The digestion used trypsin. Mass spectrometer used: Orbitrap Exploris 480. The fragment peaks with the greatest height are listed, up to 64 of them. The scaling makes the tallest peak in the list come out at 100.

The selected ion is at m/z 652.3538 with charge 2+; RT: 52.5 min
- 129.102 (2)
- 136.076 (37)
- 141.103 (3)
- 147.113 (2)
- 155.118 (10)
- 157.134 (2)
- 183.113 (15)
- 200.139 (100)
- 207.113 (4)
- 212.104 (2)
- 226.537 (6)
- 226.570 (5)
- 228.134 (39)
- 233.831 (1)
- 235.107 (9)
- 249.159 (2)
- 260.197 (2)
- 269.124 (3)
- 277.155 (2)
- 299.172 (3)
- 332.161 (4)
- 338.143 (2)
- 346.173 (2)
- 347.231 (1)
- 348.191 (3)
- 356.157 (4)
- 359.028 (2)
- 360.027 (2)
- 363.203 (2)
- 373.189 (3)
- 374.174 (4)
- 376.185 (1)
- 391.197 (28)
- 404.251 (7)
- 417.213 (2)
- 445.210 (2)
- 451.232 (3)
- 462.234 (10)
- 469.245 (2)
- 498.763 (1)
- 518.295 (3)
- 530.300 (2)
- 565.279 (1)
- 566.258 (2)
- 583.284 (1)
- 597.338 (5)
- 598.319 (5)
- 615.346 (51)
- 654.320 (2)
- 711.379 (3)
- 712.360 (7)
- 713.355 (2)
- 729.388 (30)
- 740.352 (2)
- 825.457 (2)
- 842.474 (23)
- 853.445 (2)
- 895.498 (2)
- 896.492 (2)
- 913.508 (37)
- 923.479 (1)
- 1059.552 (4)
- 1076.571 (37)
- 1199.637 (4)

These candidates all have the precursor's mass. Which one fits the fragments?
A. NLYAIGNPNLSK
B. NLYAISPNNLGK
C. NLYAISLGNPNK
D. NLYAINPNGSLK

It is D, NLYAINPNGSLK. Matched b and y ions stand at 9 for A, 8 for B, 8 for C and 13 for D.

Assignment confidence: 99%
Ion assignments: 129.102 is y1-H2O; 136.076 is imm. Y; 147.113 is y1; 200.139 is a2; 207.113 is internal YA-CO; 212.104 is internal NP; 228.134 is b2; 235.107 is internal YA; 249.159 is internal LY-CO; 260.197 is y2; 269.124 is internal PNG; 277.155 is internal LY; 299.172 is y6-H2O++; 347.231 is y3; 348.191 is internal LYA; 356.157 is internal PNGS; 363.203 is a3; 373.189 is b3-H2O; 374.174 is b3-NH3; 391.197 is b3; 404.251 is y4; 445.210 is b4-NH3; 462.234 is b4; 518.295 is y5; 597.338 is y6-H2O; 598.319 is y6-NH3; 615.346 is y6; 711.379 is y7-H2O; 712.360 is y7-NH3; 729.388 is y7; 842.474 is y8; 895.498 is y9-H2O; 913.508 is y9; 1059.552 is y10-NH3; 1076.571 is y10